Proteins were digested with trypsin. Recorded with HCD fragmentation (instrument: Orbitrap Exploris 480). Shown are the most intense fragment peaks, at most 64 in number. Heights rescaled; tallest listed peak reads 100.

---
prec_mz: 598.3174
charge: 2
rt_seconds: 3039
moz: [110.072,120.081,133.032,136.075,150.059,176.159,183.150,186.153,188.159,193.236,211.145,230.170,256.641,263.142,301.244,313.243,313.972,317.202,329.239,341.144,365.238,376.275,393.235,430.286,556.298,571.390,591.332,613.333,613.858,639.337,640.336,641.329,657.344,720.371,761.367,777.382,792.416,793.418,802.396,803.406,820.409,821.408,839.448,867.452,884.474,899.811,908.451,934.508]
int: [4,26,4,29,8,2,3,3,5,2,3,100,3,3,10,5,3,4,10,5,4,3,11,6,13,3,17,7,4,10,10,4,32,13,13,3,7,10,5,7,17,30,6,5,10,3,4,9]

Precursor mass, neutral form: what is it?
By the relation M = (m/z − 1.00728) × 2, M is 1194.620 Da.

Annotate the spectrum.
136.075 immonium Y | 150.059 y1 | 230.170 tag ion | 263.142 y2 | 365.238 a1 | 393.235 b1 | 556.298 b2 | 639.337 b3-H2O | 640.336 y5 | 657.344 b3 | 792.416 a4 | 802.396 b4-H2O | 803.406 y6 | 820.409 b4

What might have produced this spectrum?
[TMT6plex]-YYTYLIM
Chance of being right: 0.99
Other contenders: none found

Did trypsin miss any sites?
Missed sites: 0.